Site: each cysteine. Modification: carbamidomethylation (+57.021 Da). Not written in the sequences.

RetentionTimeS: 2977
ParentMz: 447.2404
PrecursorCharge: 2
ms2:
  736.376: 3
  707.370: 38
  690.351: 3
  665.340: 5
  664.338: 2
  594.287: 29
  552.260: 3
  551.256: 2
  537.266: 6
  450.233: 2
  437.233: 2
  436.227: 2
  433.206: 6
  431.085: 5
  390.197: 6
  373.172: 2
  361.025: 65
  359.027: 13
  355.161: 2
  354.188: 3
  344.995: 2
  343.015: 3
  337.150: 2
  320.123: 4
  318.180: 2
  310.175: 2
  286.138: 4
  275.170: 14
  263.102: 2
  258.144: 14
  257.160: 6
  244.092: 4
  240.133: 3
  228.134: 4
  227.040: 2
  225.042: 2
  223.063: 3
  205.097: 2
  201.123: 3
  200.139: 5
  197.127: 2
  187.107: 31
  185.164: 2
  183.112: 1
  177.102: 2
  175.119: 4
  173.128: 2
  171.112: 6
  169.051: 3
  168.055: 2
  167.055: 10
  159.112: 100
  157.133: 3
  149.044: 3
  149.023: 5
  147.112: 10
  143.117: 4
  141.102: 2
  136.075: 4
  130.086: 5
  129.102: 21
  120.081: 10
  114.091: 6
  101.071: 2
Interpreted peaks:
101.071: immonium Q
120.081: immonium F
129.102: y1-H2O
130.086: y1-NH3
143.117: int. LG-CO
147.112: y1
159.112: a2
171.112: int. LG
177.102: int. GF-CO
187.107: b2
205.097: int. GF
244.092: int. DQ
257.160: y2-H2O
258.144: y2-NH3
263.102: int. FD
275.170: y2
318.180: int. LGF
320.123: int. GFD
354.188: y6²⁺
373.172: y3-NH3
390.197: y3
433.206: int. LGFD
537.266: y4
594.287: y5
707.370: y6
Putative peptide: SVLGFDQK [0.99]
Calculated monoisotopic mass: 892.4654 Da | Share of listed intensity explained: 63% | Residues the ladder does not order: S1-V2

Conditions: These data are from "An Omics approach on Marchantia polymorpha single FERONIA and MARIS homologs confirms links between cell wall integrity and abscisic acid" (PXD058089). The sample material stems from Marchantia polymorpha. The sample: run type: fraction series; material: thallus with rhizoids; pooled conditions: Tak-1, Tak-2, Mpfer-1, Mpmri-1; extract: strong cation exchange fractionation; fraction: SCX fraction 6. Proteins were subjected to digestion with trypsin. Fragmentation was carried out by HCD, with Q Exactive Plus as the instrument.